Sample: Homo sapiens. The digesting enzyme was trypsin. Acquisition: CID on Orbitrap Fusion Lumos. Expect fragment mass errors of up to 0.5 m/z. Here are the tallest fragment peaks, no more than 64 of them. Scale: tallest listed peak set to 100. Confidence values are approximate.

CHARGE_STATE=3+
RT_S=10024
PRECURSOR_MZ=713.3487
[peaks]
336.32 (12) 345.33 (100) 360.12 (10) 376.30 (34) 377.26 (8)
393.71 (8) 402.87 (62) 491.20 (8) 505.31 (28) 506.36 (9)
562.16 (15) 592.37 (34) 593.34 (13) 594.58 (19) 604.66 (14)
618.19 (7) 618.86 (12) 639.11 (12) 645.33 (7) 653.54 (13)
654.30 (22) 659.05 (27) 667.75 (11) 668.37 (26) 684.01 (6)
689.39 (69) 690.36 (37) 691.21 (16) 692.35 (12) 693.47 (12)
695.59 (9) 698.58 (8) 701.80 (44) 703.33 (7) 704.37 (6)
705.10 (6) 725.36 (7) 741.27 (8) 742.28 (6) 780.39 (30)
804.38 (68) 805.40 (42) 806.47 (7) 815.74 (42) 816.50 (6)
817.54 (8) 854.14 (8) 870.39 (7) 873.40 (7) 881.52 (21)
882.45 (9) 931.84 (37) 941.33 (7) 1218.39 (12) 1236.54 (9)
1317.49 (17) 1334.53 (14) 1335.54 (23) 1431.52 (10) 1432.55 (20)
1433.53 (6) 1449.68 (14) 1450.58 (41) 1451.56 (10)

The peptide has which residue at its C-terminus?
It is lysine (K).

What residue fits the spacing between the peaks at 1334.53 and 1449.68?
Taking the difference yields 115.15, in agreement with aspartate (D), residue mass 115.03.

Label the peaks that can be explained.
y4++ 345.33, b3-H2O+ 360.12, y1+ 376.30, y1+ 13C 377.26, y5++ 402.87, b4-H2O+ 491.20, y2+ 505.31, y2+ 13C 506.36, b5-H2O+ 562.16, y3+ 592.37, y3+ 13C 593.34, y8++ 594.58, b10++ 618.19, y9++ or b11-H2O++ 659.05, b11++ 667.75, y4+ 689.39, y4+ 13C 690.36, b12++ 725.36, y11++ 780.39, y5+ 804.38, y5+ 13C 805.40, y12++ 815.74, b14++ 817.54, y14++ 931.84, b11+ 1334.53, b12+ 1449.68

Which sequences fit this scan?
  EFTMAEIEHFVDPSEK[+229.1629] (99%)